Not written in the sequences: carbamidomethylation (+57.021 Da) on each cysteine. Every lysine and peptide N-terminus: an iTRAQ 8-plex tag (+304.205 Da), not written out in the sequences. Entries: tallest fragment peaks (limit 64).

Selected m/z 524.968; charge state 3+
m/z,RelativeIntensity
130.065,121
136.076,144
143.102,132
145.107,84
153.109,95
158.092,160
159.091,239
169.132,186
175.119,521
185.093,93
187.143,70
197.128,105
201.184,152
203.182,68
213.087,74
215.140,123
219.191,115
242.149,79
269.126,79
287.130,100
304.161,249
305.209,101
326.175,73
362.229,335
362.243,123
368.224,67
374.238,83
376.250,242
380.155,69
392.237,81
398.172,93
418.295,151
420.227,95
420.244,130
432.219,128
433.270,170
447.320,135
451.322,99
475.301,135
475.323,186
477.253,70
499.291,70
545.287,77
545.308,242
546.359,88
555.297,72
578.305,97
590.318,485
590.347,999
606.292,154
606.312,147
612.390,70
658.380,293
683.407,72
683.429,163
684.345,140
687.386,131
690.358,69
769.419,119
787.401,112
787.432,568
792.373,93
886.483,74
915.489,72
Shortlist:
1. GLDPVEILQER | confident
PTMs: only the fixed ones
Calculated mass: 1571.8826 Da
Precursor neutral mass: 1571.882 Da
Annotated peaks: 158.092 y1-NH3+, 169.132 PV-CO internal, 175.119 y1+, 185.093 DP-CO internal, 197.128 PV internal, 213.087 DP internal, 242.149 LQ internal, 287.130 y2-NH3+, 304.161 y2+, 362.229 b1+, 432.219 y3+, 447.320 a2+, 475.323 b2+, 545.308 y4+, 590.347 b3+, 658.380 y5+, 687.386 b4+, 769.419 y6-H2O+, 787.432 y6+, 886.483 y7+

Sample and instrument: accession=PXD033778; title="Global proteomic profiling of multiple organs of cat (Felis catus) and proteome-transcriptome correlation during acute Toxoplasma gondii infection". This one is from Felis catus. Protease: trypsin. The instrument was TripleTOF 5600.